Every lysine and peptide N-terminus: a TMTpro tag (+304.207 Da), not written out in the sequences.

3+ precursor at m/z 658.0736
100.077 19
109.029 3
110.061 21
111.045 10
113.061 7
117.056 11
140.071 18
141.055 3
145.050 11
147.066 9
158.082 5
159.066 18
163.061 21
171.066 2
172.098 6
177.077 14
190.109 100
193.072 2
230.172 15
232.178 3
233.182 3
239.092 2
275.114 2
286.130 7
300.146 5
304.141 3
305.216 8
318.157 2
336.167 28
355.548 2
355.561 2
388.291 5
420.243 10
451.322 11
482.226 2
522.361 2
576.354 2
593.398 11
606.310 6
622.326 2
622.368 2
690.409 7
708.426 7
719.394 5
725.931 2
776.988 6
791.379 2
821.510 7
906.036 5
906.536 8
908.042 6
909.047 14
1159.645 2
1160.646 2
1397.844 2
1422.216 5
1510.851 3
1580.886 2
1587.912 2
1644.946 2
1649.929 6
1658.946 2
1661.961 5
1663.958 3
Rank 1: DGEIKLDAAK 0.90
Error: +8.5 ppm
Share of listed intensity explained: 16%
Protein match: Delta-sarcoglycan (Sgcd, P82347)
Residues: 230-239
Species: Mus musculus
Neutral mass: 1971.199 Da
Residues whose order the peaks leave open: G2-E3
Assigned peaks:
451.322 y1
522.361 y2
593.398 y3
708.426 y4
821.510 y5
776.988 y9^2
420.243 b1
606.310 b3
719.394 b4
576.354 b5^2
690.409 b7^2
725.931 b8^2
305.216 tag ion

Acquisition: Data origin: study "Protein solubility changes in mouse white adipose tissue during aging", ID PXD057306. The biological source of the sample is Mus musculus. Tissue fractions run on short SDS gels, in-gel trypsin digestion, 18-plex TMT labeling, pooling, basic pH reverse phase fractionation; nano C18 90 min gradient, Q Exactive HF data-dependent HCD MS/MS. Recorded for this sample: run type: fraction series; material: white adipose tissue; fraction: basic pH reverse phase fraction 26. Digest: trypsin. Instrument and fragmentation method: Q Exactive HF, HCD.